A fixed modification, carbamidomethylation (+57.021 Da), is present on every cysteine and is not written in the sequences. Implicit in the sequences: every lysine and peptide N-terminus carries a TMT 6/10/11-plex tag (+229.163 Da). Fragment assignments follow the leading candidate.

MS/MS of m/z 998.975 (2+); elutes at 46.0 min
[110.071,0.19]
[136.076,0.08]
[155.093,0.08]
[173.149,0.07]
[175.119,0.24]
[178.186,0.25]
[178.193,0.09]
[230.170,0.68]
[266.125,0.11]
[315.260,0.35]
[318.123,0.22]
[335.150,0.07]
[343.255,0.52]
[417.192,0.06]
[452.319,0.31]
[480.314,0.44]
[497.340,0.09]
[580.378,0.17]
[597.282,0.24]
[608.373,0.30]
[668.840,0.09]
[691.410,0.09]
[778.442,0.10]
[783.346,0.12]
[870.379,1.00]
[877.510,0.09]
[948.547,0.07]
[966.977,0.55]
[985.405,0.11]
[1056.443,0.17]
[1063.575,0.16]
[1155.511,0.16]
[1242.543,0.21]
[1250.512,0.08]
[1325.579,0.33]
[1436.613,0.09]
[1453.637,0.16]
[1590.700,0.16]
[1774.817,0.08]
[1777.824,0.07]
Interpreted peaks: y1+ +R 175.119, y2+ +C 335.150, y4+ +YV 597.282, y6+ +GE 783.346, y7+ +S 870.379, y8+ +D 985.405, y9+ +A 1056.443, y10+ +V 1155.511, y11+ +S 1242.543, b1+ +L 343.255, b2+ +H 480.314, b3+ +Q 608.373, y2-NH3+ 318.123, y3-NH3+ 417.192, y12-CH4SO+ 1325.579, y13-CH4SO+ 1453.637, y14-CH4SO+ 1590.700, b4-CH4SO+ 691.410, b5-CH4SO+ 778.442, b6-CH4SO+ 877.510, b7-CH4SO+ 948.547, b8-CH4SO+ 1063.575, a1+ 315.260, a2+ 452.319, a3+ 580.378, precursor-CH4SO++ 966.977, int(HQ) 266.125, imm. H 110.071, imm. Y 136.076, intact tag 230.170
Proposed peptide: LHQM(ox)SVADSGEYVCR
ID confidence: 0.99
Other contenders: -
Modifications: oxidation on M4
Calculated monoisotopic mass: 1995.9345 Da
Explained intensity: 88%
Cleavages seen: 12 of 14
Measured neutral mass: 1995.935 Da

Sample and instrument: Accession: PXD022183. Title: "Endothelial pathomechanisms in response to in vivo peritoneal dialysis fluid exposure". The sample comes from Homo sapiens. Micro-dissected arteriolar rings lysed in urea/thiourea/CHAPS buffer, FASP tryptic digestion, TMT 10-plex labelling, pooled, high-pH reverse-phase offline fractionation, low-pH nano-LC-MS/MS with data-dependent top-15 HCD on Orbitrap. Enzymatic digestion was performed using trypsin. The measurements used Q Exactive as the mass spectrometer and HCD for fragmentation.